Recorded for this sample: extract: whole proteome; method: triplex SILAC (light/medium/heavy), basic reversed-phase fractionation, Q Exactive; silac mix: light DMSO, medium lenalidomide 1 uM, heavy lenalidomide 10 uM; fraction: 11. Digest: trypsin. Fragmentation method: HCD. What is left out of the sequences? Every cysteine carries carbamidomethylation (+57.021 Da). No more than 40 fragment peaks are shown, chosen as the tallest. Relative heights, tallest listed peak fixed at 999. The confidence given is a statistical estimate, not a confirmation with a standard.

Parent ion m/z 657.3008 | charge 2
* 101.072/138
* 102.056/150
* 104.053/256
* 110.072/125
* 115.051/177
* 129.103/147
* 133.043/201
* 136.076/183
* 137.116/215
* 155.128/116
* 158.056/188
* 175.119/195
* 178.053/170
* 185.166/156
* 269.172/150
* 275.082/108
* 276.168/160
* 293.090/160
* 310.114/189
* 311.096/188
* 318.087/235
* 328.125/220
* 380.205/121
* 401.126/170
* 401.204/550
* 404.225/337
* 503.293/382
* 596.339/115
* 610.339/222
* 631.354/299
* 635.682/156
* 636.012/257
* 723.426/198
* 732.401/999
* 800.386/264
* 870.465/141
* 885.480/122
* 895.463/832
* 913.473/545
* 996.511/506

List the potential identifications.
(carb)-NCTYTQVQTR
P(correct): 0.99

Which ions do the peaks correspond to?
175.119 = y1+, 276.168 = y2+, 404.225 = y3+, 503.293 = y4+, 631.354 = y5+, 732.401 = y6+, 895.463 = y7+, 996.511 = y8+, 158.056 = b1+, 318.087 = b2+, 401.126 = b3-H2O+, 101.072 = imm(Q), 133.043 = imm(C(cam)), 136.076 = imm(Y)

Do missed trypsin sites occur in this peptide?
There are none.

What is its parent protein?
Transcription elongation factor A protein 1 (TCEA1, P23193), residues 270 to 279 (other genes whose proteins hold it: 1).

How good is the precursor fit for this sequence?
Calculated m/z: 657.2988; error: +3.1 ppm.

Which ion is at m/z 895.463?
The peak at m/z 895.463 is assigned to y7+, which represents the last 7 residues (YTQVQTR), charge 1+.